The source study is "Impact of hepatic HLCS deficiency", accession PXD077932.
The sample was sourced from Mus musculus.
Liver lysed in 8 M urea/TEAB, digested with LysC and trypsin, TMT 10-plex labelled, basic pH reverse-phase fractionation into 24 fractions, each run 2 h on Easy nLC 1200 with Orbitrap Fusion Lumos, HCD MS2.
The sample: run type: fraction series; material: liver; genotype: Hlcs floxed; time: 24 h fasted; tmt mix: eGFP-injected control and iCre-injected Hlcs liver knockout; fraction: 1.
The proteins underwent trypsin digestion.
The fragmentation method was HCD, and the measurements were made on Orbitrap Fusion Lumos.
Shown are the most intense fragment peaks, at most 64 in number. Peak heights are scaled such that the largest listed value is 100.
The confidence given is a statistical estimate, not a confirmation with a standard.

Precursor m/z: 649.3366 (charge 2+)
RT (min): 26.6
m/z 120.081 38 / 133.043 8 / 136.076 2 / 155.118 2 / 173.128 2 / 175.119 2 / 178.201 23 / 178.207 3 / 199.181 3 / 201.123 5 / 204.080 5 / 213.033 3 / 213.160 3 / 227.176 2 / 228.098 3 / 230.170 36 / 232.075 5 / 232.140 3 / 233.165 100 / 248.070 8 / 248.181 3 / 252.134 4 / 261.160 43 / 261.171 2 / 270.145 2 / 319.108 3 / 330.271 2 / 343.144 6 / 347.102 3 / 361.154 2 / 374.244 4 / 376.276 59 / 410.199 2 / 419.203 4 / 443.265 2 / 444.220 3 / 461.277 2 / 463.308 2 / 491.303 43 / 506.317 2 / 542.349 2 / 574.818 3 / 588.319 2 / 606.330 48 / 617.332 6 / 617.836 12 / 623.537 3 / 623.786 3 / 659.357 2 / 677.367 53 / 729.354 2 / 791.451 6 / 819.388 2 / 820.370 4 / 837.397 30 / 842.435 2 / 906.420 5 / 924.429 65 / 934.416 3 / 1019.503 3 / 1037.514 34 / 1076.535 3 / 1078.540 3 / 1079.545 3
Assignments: 376.276: y1 +K[+229.1629]; 491.303: y2 +D; 606.330: y3 +D; 677.367: y4 +A; 837.397: y5 +C[+57.0215]; 419.203: y5++; 924.429: y6 +S; 1037.514: y7 +L; 261.160: b2 +FI; 374.244: b3 +L; 461.277: b4 +S; 588.319: y3-H2O; 659.357: y4-H2O; 819.388: y5-H2O; 820.370: y5-NH3; 410.199: y5-H2O++; 906.420: y6-H2O; 1019.503: y7-H2O; 443.265: b4-H2O; 233.165: a2; 173.128: int. LS-CO; 199.181: int. IL-CO; 201.123: int. LS; 204.080: int. C[+57.0215]A-CO; 227.176: int. IL; 232.075: int. C[+57.0215]A; 248.070: int. SC[+57.0215]; 319.108: int. SC[+57.0215]A; 343.144: int. LSC[+57.0215]-H2O; 347.102: int. C[+57.0215]AD; 361.154: int. LSC[+57.0215]; 120.081: imm. F; 133.043: imm. C(cam); 230.170: cleaved tag
Candidate peptides:
1) FILSC[+57.0215]ADDK[+229.1629]: 99%
Mods: carbamidomethylation on C5 and a TMT 6/10/11-plex tag on K9; Calculated mass: 1296.6587 Da; Matched intensity: 85%; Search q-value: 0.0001; From protein: Platelet-activating factor acetylhydrolase IB subunit beta (Pafah1b1, P63005); Protein positions: 352-360; Species: Mus musculus